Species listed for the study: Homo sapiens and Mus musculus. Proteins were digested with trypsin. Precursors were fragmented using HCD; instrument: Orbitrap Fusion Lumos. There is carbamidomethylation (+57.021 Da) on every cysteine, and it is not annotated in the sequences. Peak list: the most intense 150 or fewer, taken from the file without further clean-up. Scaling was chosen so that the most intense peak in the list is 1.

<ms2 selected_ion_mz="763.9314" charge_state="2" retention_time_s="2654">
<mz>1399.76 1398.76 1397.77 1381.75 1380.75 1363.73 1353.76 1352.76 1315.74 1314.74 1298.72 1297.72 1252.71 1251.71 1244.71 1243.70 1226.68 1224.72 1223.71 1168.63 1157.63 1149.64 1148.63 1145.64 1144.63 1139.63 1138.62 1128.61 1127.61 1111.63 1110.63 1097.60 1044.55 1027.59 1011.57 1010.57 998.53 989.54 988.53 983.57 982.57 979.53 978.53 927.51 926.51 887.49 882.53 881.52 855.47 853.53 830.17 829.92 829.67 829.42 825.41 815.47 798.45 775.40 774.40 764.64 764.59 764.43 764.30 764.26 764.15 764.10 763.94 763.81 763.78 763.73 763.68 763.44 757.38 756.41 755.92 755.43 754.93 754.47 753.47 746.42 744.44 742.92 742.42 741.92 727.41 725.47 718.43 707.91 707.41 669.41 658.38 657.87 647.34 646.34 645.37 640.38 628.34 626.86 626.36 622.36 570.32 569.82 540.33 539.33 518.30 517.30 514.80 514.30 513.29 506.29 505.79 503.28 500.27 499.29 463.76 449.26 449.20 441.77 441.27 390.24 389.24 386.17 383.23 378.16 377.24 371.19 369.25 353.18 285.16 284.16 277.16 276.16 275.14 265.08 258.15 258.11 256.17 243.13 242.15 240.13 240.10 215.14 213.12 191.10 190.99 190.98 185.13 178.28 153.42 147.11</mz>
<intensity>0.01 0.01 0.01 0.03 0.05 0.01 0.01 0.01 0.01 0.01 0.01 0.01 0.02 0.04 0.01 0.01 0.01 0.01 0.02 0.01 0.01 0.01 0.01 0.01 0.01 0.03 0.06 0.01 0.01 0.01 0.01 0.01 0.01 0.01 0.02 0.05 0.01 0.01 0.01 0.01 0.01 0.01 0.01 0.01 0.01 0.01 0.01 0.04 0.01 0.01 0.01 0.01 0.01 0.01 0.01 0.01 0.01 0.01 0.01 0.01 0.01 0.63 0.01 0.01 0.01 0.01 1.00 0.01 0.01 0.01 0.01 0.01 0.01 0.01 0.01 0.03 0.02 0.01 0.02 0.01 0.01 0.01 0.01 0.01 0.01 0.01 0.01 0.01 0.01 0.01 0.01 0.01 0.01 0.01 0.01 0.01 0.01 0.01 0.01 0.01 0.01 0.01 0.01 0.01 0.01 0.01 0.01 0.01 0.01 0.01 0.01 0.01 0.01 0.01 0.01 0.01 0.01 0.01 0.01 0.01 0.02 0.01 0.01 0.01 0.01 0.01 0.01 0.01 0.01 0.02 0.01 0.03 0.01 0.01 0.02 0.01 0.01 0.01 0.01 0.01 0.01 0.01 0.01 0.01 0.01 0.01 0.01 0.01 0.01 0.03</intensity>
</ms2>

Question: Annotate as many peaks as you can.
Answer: 147.11 y1 | 185.13 a2 | 213.12 b2 | 215.14 internal-TL | 240.10 internal-QE-H2O | 242.15 internal-LQ | 243.13 internal-LE | 256.17 a3 | 258.11 internal-QE | 258.15 y2-H2O | 276.16 y2 | 277.16 y2 M+1 | 284.16 b3 | 285.16 b3 M+1 | 353.18 internal-LQE-H2O | 371.19 internal-LQE | 377.24 b7²⁺ | 383.23 b4 | 386.17 internal-QEQ | 389.24 y3 | 390.24 y3 M+1 | 441.27 b8²⁺ | 441.77 b8²⁺ M+1 | 499.29 y4-H2O | 500.27 y4-NH3 | 505.79 b9²⁺ | 506.29 b9²⁺ M+1 | 517.30 y4 | 518.30 y4 M+1 | 539.33 b5 | 540.33 b5 M+1 | 569.82 b10²⁺ | 570.32 b10²⁺ M+1 | 622.36 y10²⁺ | 626.36 b11²⁺ | 626.86 b11²⁺ M+1 | 640.38 b6 | 646.34 y5 | 647.34 y5 M+1 | 657.87 y11²⁺ | 658.38 y11²⁺ M+1 | 707.41 y12²⁺ | 707.91 y12²⁺ M+1 | 725.47 a7 | 753.47 b7 | 754.47 b7 M+1 | 754.93 prec-H2O²⁺ | 755.43 prec-NH3²⁺ | 755.92 prec-NH3²⁺ M+1 | 757.38 y6-NH3 | 763.94 prec²⁺ | 774.40 y6 | 775.40 y6 M+1 | 853.53 a8 | 881.52 b8 | 882.53 b8 M+1 | 887.49 y7 | 982.57 a9 | 983.57 a9 M+1 | 988.53 y8 | 989.54 y8 M+1 | 1010.57 b9 | 1011.57 b9 M+1 | 1110.63 a10 | 1111.63 a10 M+1 | 1127.61 y9-NH3 | 1128.61 y9-NH3 M+1 | 1138.62 b10 | 1139.63 b10 M+1 | 1144.63 y9 | 1145.64 y9 M+1 | 1223.71 a11 | 1224.72 a11 M+1 | 1226.68 y10-NH3 | 1243.70 y10 | 1244.71 y10 M+1 | 1251.71 b11 | 1252.71 b11 M+1 | 1297.72 y11-NH3 | 1298.72 y11-NH3 M+1 | 1314.74 y11 | 1315.74 y11 M+1 | 1352.76 a12 | 1353.76 a12 M+1 | 1363.73 b12-NH3 | 1380.75 b12 | 1381.75 b12 M+1

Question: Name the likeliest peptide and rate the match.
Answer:
* (ac)-AVAVRTLQEQLEK	99%

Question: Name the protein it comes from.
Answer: Pinin (PNN, Q9H307, Homo sapiens), residues 2 to 14.